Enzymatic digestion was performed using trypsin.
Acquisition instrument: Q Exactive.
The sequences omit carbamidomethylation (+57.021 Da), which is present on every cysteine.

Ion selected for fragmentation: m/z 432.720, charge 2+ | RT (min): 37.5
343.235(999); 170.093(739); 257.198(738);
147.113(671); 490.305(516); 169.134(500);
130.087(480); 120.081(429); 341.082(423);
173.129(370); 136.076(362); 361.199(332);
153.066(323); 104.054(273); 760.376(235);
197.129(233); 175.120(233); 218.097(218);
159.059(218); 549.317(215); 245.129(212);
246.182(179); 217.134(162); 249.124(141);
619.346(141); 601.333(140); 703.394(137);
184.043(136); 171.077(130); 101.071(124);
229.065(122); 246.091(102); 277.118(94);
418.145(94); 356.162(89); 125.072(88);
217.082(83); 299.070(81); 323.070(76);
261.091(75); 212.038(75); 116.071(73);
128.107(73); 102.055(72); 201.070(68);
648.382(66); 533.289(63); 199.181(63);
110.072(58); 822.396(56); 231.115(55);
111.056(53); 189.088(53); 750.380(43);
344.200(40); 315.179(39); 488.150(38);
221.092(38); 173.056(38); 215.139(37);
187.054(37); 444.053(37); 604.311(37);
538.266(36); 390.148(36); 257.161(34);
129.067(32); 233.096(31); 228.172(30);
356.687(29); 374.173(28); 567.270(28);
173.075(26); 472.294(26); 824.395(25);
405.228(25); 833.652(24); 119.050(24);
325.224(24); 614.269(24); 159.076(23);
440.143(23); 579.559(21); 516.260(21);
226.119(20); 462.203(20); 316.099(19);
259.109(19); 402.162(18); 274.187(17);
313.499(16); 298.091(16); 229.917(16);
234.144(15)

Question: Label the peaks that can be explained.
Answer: 147.11: y1, 246.18: y2, 343.24: y3, 490.31: y4, 619.35: y5, 750.38: y6, 246.09: b2, 130.09: y1-NH3, 228.17: y2-H2O, 325.22: y3-H2O, 472.29: y4-H2O, 601.33: y5-H2O, 229.07: b2-NH3, 218.10: a2, 344.20: FPV internal, 356.16: EFP-H2O internal, 374.17: EFP internal, 102.06: Imm-E, 104.05: Imm-M, 120.08: Imm-F

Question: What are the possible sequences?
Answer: NMEFPVK 99%

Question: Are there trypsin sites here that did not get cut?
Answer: The peptide contains none.

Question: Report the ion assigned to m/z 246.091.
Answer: Peak m/z 246.091 -> b2: the first 2 residues (NM), charge 1+.

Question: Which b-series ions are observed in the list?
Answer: b2.

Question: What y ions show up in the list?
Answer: y1, y2, y3, y4, y5 and y6.